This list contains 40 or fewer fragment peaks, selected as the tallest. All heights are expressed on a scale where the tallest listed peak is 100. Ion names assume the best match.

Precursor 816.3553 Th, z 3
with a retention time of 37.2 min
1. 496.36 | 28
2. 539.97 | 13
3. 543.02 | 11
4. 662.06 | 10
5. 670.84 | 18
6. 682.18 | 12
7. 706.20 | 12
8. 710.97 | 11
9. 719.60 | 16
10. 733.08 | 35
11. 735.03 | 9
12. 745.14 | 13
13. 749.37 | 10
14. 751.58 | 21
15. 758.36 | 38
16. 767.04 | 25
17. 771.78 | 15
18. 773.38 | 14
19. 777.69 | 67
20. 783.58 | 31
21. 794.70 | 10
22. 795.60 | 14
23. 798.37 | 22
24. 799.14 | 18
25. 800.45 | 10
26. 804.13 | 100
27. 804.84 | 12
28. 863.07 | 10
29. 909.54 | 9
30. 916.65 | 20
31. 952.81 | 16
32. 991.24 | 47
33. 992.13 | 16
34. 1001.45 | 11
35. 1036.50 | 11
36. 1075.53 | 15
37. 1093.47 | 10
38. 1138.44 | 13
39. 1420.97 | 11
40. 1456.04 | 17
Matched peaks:
y9: 991.24
y9++: 496.36
y10++: 539.97
y14++: 804.13
y16++: 916.65
b13++: 777.69
b15++: 909.54
b16++ or b17-H3PO4++: 952.81
b17++ or y18-H2O++: 1001.45
b19-H2O++ or y20-H3PO4++: 1093.47
precursor-H3PO4+++: 783.58
y9 isotope: 992.13
Candidate sequences:
#1 YS(+79.97)PTSPKYS(+79.97)PTSPTYSPTTPK, 0.30
#2 YSPTS(+79.97)PKYS(+79.97)PTSPTYSPTTPK, 0.15
#3 YS(+79.97)PTS(+79.97)PKYSPTSPTYSPTTPK, 0.10
#4 YS(+79.97)PTSPKYSPTS(+79.97)PTYSPTTPK, 0.10

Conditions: The sample derives from Mus musculus. Sample conditions: run type: fraction series; material: testis; extract: phosphopeptides, SCX-IMAC enrichment; fraction: 4. Proteolytic enzyme: trypsin. Instrument used: LTQ Orbitrap. Fragmentation used: CID. Fragment masses are of low resolution, good to about 0.5 m/z.